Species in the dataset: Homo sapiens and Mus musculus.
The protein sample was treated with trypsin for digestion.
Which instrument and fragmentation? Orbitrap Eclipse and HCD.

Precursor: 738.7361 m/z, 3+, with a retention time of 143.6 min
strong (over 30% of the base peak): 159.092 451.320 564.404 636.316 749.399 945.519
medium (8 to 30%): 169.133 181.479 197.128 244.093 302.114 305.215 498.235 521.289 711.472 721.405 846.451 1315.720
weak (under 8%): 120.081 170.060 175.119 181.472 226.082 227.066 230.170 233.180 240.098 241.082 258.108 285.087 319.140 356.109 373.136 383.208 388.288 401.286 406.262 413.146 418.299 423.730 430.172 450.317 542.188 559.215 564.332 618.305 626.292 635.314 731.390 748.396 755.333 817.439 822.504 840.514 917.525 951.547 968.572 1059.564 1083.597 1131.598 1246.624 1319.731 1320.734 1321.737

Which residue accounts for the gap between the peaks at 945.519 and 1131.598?
The interval measures 186.079 and matches tryptophan (W), residue mass 186.079.

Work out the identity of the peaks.
451.320  y1 +K[+304.2071]
564.404  y2 +L
711.472  y3 +F
840.514  y4 +E
968.572  y5 +Q
1083.597  y6 +D
406.262  b1 +[+304.2071]-T
521.289  b2 +D
636.316  b3 +D
749.399  b4 +I
846.451  b5 +P
945.519  b6 +V
1131.598  b7 +W
1246.624  b8 +D
822.504  y4-H2O
951.547  y5-NH3
618.305  b3-H2O
731.390  b4-H2O
721.405  a4
917.525  a6
169.133  int PV-CO
197.128  int PV
240.098  int QE-H2O
244.093  int DQ
258.108  int QE
302.114  int WD
373.136  int DQE
383.208  int PVW
430.172  int WDQ
498.235  int PVWD
559.215  int WDQE
626.292  int PVWDQ
755.333  int PVWDQE
120.081  imm F
159.092  imm W
305.215  tag ion

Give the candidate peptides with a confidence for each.
[+304.2071]-TDDIPVWDQEFLK[+304.2071]
Confidence: confident, 99%
Alternative assignments: n/a

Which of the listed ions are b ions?
b1, b2, b3, b4, b5, b6, b7 and b8.

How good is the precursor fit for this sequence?
Against the calculated m/z of 738.7361, the error is 0.0 ppm.

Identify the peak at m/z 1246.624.
m/z: 1246.624 | Ion: b8 | Description: the first 8 residues (TDDIPVWD), charge 1+

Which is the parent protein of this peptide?
S-phase kinase-associated protein 1 (SKP1, P63208, Homo sapiens), residues 82 to 94; it is shared, with other genes numbering 1.